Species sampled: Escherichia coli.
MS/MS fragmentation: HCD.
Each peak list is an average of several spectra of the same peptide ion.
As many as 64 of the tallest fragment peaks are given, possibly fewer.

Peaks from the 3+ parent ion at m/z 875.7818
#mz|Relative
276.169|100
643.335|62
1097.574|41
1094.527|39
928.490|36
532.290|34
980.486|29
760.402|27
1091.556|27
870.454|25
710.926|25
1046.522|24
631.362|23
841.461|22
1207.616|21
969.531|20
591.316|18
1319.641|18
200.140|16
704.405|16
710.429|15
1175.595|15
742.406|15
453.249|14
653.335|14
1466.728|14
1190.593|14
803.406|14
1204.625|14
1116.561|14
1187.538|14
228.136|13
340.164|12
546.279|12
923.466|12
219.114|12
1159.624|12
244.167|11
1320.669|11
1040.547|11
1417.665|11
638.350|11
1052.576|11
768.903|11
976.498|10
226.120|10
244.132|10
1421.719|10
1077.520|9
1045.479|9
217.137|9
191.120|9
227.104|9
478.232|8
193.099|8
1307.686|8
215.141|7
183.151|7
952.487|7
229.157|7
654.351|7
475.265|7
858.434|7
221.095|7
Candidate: FAAGAQKETAAIFDLYSHLLSDTR
Probability: 0.99
Molecular formula: C118H181N31O37; Source protein: Phosphoenolpyruvate-dependent phosphotransferase system (ptsP, P37177); Location: 230-253; Order not fixed by the main ion series: F1-A2, A3-Q6, T9-A11, S21-D22, T23-R24
Peak assignments:
m/z 191.120: a2
m/z 219.114: b2
m/z 226.120: int TAA-18
m/z 244.132: int TAA
m/z 276.169: y2
m/z 478.232: y4
m/z 546.279: b6
m/z 591.316: y5
m/z 704.405: y6
m/z 803.406: b8
m/z 841.461: y7
m/z 928.490: y8
m/z 952.487: b18-18^2
m/z 976.498: y17^2
m/z 1040.547: y18^2
m/z 1046.522: b11
m/z 1091.556: y9
m/z 1159.624: b12
m/z 1175.595: b22^2
m/z 1204.625: y10
m/z 1319.641: y11
m/z 1421.719: b14
m/z 1466.728: y12